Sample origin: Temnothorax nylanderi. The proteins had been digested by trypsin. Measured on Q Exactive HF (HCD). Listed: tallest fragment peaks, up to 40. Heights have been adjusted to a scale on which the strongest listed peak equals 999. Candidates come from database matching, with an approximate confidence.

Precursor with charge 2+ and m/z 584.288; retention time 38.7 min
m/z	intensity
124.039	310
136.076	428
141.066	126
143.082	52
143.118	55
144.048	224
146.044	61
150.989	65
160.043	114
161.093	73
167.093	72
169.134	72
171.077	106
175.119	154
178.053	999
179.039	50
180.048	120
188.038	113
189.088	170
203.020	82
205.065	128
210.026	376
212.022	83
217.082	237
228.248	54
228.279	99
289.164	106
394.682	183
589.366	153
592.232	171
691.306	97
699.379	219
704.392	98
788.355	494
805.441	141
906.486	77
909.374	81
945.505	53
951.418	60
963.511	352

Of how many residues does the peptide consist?
Length: 11 residues.

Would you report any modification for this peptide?
Yes. To report: oxidation on M2.

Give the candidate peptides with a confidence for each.
GM(ox)GTTDSTLIR 0.99

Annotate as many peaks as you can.
141.066 = b2-64; 175.119 = y1; 205.065 = b2; 589.366 = y5; 704.392 = y6; 805.441 = y7; 906.486 = y8; 945.505 = y9-18; 963.511 = y9

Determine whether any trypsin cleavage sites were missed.
None.

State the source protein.
Annexin (LOC112459048, A0A6J1QDB3, Temnothorax curvispinosus), residues 267 to 277 (not unique: other genes encoding it, 1).

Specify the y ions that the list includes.
y1, y5, y6, y7, y8 and y9.